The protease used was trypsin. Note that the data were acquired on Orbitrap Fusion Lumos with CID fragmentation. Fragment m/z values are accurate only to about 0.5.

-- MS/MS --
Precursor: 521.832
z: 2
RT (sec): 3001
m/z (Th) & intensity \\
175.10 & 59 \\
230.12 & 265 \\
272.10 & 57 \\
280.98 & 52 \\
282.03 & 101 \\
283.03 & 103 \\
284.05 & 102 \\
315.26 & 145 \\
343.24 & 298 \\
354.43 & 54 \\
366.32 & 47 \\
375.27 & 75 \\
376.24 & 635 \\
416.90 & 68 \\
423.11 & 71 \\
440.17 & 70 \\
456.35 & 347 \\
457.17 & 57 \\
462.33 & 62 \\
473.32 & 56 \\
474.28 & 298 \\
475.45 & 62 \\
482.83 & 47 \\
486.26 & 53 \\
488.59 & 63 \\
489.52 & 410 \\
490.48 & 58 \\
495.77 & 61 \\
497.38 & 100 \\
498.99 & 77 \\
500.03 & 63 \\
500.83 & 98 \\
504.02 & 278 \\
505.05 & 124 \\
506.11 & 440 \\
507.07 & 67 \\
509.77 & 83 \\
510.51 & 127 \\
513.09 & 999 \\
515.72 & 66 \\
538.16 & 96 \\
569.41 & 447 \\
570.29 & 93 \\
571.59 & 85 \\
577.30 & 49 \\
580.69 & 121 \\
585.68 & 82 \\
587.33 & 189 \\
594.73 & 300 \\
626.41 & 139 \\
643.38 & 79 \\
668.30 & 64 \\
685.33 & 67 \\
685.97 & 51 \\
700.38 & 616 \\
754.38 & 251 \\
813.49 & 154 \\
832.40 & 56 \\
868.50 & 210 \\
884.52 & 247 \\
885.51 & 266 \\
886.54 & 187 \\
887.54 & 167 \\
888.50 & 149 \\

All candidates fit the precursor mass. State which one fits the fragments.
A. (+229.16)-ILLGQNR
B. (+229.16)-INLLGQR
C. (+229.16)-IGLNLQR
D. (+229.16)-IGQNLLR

Option A: (+229.16)-ILLGQNR.

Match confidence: 95%
Labelled peaks: 175.10 y1 | 474.28 y4 | 587.33 y5 | 700.38 y6 | 343.24 b1 | 456.35 b2 | 569.41 b3 | 626.41 b4 | 754.38 b5 | 868.50 b6 | 272.10 y2-NH3 | 315.26 a1 | 513.09 precursor-H2O^2 | 475.45 y4 iso1